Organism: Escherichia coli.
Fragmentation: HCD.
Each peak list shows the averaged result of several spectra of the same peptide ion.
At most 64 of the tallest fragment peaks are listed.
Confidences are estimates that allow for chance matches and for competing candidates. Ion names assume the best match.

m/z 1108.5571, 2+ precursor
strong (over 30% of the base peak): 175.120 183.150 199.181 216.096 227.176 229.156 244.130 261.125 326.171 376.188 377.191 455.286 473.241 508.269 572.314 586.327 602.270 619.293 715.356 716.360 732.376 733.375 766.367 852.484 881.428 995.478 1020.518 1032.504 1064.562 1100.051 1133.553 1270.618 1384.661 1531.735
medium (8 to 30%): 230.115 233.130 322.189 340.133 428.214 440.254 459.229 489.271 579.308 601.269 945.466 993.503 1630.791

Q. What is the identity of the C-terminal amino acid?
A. R, that is, arginine.

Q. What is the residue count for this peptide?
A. Number of residues: 18.

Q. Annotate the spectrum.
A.
- 175.120: y1 +R
- 322.189: y2 +F
- 508.269: y3 +W
- 579.308: y4 +A
- 716.360: y5 +H
- 945.466: y7 +TQ
- 1032.504: y8 +S
- 1133.553: y9 +T
- 1270.618: y10 +H
- 1384.661: y11 +N
- 1531.735: y12 +F
- 766.367: y12 2+
- 1630.791: y13 +V
- 881.428: y14 2+ +M
- 995.478: y16 2+ +LD
- 227.176: b2 +II
- 455.286: b4 +LD
- 586.327: b5 +M
- 199.181: a2
- 1100.051: prec-NH3 2+
- 230.115: internal-TQ
- 459.229: internal-LDMV
- 473.241: internal-ILDM

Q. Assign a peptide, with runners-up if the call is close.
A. IILDMVFNHTSTQHAWFR, probability 0.99

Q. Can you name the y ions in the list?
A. y1, y2, y3, y4, y5, y7, y8, y9, y10, y11, y12, y13, y14 and y16.

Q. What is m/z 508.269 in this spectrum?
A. At m/z 508.269: y3, corresponding to the last 3 residues (WFR), charge 1+.

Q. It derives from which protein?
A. Trehalose-6-phosphate hydrolase (treC, P28904), residues 97 to 114.